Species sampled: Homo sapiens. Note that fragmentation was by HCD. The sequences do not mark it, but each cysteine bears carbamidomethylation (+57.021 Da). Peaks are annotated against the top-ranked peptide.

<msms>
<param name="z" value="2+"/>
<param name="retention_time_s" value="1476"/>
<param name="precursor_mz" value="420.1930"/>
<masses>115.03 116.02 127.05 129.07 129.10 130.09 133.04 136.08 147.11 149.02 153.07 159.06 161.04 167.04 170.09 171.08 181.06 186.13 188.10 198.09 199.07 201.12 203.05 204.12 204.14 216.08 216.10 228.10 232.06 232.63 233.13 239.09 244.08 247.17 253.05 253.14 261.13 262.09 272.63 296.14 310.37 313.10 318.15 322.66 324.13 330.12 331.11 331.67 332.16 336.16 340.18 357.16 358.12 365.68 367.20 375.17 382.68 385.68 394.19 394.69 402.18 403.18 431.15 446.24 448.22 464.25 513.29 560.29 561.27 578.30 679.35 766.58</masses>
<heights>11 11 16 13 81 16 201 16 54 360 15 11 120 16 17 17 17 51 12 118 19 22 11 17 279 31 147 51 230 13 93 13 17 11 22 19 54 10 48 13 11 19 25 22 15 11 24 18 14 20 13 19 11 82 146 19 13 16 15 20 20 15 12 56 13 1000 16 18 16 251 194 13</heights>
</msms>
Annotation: y_4 (464.25); y_2 (204.14); y_5 (578.30); a_1 (133.04); y_6 (679.35); internal TN (216.10); y_3 (367.20); internal TN-H2O (198.09); internal PY-CO (233.13); y_1-H2O (129.10); y_4-H2O (446.24); internal PY (261.13); y_1 (147.11); y_2-H2O (186.13); internal PYG (318.15); internal NPY (375.17); b_2-H2O (244.08); y_5-NH3 (561.27); imm. Y (136.08); y_1-NH3 (130.09); y_6(2+) (340.18); y_4(2+) (232.63); internal TN-CO (188.10); b_3-H2O (358.12); b_2 (262.09)
Ranked matches:
1. CTNPYGK (confidence 0.99)
Formula: C35H54N10O12S
Monoisotopic mass: 838.3643 Da
Precursor mass error: +8.5 ppm
Share of listed intensity explained: 65%
Protein match: UDP-glucose 4-epimerase (GALE, Q14376)
Protein positions: 153-159
Species: Homo sapiens